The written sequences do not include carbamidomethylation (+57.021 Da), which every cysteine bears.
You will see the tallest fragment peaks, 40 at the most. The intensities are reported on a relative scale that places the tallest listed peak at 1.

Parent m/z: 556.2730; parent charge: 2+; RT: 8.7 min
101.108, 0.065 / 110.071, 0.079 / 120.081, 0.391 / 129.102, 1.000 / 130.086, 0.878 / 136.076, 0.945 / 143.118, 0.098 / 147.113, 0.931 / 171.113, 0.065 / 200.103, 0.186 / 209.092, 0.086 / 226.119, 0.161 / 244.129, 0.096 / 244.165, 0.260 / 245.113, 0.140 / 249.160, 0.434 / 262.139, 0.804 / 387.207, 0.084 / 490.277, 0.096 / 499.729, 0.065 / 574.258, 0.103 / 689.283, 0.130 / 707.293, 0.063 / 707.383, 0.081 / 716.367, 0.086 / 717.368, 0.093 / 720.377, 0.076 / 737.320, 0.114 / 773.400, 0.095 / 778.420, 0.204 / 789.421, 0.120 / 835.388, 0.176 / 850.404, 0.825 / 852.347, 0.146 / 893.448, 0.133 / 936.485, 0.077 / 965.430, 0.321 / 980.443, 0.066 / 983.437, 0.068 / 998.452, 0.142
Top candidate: LYGRGSTDDK, very strong, 99%
Modified residues: none | Molecular formula: C46H74N14O18 | Explained intensity: 71% | Source protein: Cytosolic non-specific dipeptidase (Cndp2, Q9D1A2) | Stretches of unproven order: G3-R4, G5-D8
Annotated peaks:
ion	m/z
imm K	101.108
y1-H2O	129.102
y1-NH3	130.086
imm Y	136.076
y1	147.113
y2-H2O	244.129
y2-NH3	245.113
a2	249.160
y2	262.139
b4	490.277
y9^2	499.729
b7-H2O	717.368
y8	835.388
b8	850.404
b9	965.430
y9-H2O	980.443
y9	998.452

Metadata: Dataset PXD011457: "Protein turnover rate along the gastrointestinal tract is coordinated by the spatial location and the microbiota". The biological material was derived from Mus musculus. Sample conditions: fraction: SAX fraction pH 11. Digestion of the proteins employed trypsin. Fragmentation: HCD.